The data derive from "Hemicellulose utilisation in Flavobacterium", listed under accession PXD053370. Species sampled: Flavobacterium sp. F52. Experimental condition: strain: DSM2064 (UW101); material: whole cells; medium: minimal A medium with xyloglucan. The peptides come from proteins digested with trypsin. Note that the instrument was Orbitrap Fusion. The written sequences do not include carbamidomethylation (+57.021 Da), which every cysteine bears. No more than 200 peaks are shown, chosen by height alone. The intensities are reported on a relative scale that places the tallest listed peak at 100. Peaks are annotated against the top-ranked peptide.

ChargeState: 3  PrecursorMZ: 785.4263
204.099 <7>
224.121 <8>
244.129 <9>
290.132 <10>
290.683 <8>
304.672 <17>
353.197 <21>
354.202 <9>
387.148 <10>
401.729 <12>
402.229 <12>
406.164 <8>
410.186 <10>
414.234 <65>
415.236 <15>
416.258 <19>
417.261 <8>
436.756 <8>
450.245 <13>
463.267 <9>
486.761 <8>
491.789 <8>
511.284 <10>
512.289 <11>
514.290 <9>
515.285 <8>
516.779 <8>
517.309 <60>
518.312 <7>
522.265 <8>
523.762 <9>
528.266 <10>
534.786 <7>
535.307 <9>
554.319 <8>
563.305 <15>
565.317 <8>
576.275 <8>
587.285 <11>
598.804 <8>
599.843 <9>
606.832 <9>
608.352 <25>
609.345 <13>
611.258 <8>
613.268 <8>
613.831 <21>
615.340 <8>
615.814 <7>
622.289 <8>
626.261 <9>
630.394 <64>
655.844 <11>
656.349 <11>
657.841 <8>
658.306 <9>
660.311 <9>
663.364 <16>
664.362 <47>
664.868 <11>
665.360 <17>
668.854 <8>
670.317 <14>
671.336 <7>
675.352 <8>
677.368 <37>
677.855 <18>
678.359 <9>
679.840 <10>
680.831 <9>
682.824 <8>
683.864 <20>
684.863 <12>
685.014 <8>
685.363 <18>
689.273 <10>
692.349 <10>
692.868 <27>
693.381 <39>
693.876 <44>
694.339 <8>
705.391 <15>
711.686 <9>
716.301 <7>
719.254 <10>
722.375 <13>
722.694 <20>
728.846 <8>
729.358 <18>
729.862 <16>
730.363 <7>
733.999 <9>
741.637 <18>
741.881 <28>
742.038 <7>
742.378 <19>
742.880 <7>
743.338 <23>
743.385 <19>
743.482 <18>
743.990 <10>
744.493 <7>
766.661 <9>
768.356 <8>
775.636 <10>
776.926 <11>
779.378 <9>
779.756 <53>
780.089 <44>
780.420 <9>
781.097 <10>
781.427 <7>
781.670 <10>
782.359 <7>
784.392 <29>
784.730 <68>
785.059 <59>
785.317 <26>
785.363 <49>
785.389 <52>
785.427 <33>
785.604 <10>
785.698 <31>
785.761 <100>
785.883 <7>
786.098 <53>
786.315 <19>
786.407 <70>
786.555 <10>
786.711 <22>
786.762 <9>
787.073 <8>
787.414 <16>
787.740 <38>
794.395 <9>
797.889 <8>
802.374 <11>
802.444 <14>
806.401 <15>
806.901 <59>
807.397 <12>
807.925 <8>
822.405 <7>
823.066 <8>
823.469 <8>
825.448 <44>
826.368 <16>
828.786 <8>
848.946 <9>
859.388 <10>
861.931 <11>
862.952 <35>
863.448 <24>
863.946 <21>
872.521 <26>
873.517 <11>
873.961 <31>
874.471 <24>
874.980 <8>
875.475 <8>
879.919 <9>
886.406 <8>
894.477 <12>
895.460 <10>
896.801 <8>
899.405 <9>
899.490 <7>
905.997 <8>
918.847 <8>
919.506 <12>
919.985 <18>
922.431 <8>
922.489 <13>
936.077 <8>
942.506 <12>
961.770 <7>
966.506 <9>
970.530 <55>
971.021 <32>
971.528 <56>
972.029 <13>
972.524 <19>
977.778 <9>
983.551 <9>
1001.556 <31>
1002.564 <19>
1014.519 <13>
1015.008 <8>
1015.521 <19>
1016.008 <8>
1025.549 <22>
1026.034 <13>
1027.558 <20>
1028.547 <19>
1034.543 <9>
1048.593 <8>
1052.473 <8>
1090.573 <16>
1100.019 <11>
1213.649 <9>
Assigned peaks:
  416.258 y3
  517.309 y4
  630.394 y5
  743.482 y6
  872.521 y7
  436.756 y7++
  1001.556 y8
  565.317 y9++
  664.362 y11++
  692.868 y12++
  776.926 y14++
  825.448 y15++
  873.961 y16++
  922.489 y17++
  244.129 b2
  414.234 b4
  511.284 b5
  608.352 b6
  304.672 b6++
  705.391 b7
  353.197 b7++
  802.444 b8
  401.729 b8++
  899.490 b9
  450.245 b9++
  970.530 b10
  1027.558 b11
  514.290 b11++
  677.368 b14++
  741.881 b15++
  806.401 b16++
  862.952 b17++
  919.506 b18++
  1090.573 b21++
  983.551 y8-H2O
  1213.649 y10-NH3
  606.832 y10-H2O++
  655.844 y11-NH3++
  683.864 y12-H2O++
  668.854 b14-NH3++
  797.889 b16-NH3++
  1025.549 b20-NH3++
  779.756 precursor-NH3+++
  785.427 precursor+++
  387.148 int. QEE
  402.229 b8++ isotope
  415.236 b4 isotope
  417.261 y3 isotope
  518.312 y4 isotope
  656.349 y11-NH3++ isotope
  664.868 y11++ isotope
  742.378 b15++ isotope
  742.880 b15++ 2nd isotope
  780.089 precursor-NH3+++ isotope
  780.420 precursor-NH3+++ 2nd isotope
  863.448 b17++ isotope
  863.946 b17++ 2nd isotope
  873.517 y7 isotope
  971.528 b10 isotope
  972.524 b10 2nd isotope
  1002.564 y8 isotope
First choice: KDVAPPPPPAGPTQEELLTQIR
Confidence: very strong
Mods: none
Molecular formula: C105H172N28O33
Calculated mass: 2353.2642 Da
Precursor error: -3.0 ppm
Backbone bonds with an ion: 17 of 21
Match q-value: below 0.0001
Precursor neutral mass: 2353.257 Da